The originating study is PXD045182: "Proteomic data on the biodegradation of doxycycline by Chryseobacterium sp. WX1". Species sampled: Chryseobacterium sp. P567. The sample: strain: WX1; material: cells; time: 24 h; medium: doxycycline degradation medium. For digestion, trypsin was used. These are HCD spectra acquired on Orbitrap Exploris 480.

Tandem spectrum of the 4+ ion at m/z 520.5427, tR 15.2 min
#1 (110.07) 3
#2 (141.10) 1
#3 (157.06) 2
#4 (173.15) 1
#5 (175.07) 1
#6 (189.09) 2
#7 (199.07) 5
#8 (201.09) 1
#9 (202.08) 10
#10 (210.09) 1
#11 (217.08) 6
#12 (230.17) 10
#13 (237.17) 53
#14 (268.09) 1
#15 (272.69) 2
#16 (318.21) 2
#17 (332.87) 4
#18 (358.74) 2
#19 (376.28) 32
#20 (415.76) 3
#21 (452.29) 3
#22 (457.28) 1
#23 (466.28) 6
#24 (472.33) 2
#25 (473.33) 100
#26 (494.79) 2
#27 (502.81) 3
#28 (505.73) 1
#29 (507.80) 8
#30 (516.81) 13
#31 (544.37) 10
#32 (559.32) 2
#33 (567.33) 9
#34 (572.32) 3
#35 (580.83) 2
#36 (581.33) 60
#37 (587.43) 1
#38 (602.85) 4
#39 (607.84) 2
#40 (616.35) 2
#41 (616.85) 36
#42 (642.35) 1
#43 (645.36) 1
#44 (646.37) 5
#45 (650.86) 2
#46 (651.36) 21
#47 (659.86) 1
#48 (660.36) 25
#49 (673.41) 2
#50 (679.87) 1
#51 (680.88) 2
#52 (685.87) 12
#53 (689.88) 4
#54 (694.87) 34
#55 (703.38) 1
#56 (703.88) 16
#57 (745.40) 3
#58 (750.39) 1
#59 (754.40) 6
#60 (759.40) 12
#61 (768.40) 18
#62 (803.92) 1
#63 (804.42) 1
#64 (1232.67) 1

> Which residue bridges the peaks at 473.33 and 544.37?
The gap amounts to 71.04; the matching residue is alanine (A) at residue mass 71.04.

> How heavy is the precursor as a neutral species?
2078.142 Da, from (m/z − 1.00728) × 4.

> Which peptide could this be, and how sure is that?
{"[+229.1629]-K[+229.1629]ENTTEASSEAPK[+229.1629]": "near certain"}

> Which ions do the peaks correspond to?
ion	m/z
y1	376.28
y2	473.33
y2++	237.17
y3	544.37
y3++	272.69
y4	673.41
b1	587.43
b2++	358.74
b3++	415.76
b4++	466.28
b5++	516.81
b6++	581.33
b7++	616.85
b8++	660.36
b9++	703.88
b10++	768.40
b11++	803.92
b4-H2O++	457.28
b5-H2O++	507.80
b6-H2O++	572.32
b7-H2O++	607.84
b8-H2O++	651.36
b9-H2O++	694.87
b10-H2O++	759.40
int. SS-H2O	157.06
int. SS	175.07
int. SE-CO	189.09
int. SE-H2O	199.07
int. EA	201.09
int. SE	217.08
whole tag	230.17
b11++ M+1	804.42